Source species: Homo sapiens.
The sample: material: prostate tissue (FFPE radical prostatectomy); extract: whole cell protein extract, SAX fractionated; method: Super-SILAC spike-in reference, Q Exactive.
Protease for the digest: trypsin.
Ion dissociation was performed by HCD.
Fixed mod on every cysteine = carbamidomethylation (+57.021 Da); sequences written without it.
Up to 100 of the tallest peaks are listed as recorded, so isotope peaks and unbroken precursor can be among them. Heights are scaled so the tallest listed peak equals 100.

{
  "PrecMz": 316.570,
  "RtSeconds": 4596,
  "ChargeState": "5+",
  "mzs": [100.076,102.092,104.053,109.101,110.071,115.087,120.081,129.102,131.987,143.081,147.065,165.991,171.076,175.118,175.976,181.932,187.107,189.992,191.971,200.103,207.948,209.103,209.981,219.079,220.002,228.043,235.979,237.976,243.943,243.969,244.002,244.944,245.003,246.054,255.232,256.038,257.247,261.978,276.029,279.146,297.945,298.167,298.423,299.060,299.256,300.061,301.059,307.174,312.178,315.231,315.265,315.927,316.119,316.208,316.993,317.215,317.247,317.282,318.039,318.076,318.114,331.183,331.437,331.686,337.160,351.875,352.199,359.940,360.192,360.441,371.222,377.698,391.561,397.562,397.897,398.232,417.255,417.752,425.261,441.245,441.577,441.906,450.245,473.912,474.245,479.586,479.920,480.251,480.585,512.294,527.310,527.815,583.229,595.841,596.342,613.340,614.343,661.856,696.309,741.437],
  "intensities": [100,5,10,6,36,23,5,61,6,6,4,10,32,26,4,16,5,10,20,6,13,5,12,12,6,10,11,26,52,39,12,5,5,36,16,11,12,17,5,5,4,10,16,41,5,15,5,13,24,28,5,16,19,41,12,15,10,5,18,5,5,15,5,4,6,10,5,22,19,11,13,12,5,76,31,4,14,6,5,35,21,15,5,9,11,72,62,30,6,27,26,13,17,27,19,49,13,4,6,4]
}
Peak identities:
ion	m/z
imm M	104.053
imm H	110.071
a(2)	115.087
b(2)	143.081
y(1)	175.118
y(5)-H2O++	298.167
y(5)++	307.174
y(2)	312.178
internal AN(+0.98)M	318.114
internal HAQ	337.160
y(9)+++	351.875
y(6)++	371.222
y(10)+++	397.562
y(10)+++ M+1	397.897
y(10)+++ M+2	398.232
y(3)	425.261
y(11)+++	441.245
y(11)+++ M+1	441.577
internal HAQI	450.245
y(12)+++	479.586
y(12)+++ M+1	479.920
y(12)+++ M+2	480.251
y(12)+++ M+3	480.585
y(4)	512.294
y(9)++	527.310
y(9)++ M+1	527.815
y(10)++	595.841
y(10)++ M+1	596.342
y(5)	613.340
y(5) M+1	614.343
y(6)	741.437
Best candidate: AAN(+0.98)MHAQIKTSLHR (fairly confident)
Mods: deamidation on N3
Matched intensity: 40%
Bonds covered: 10 of 13
Source protein: Growth/differentiation factor 15 (GDF15, Q99988)
Species: Homo sapiens
Neutral mass: 1577.814 Da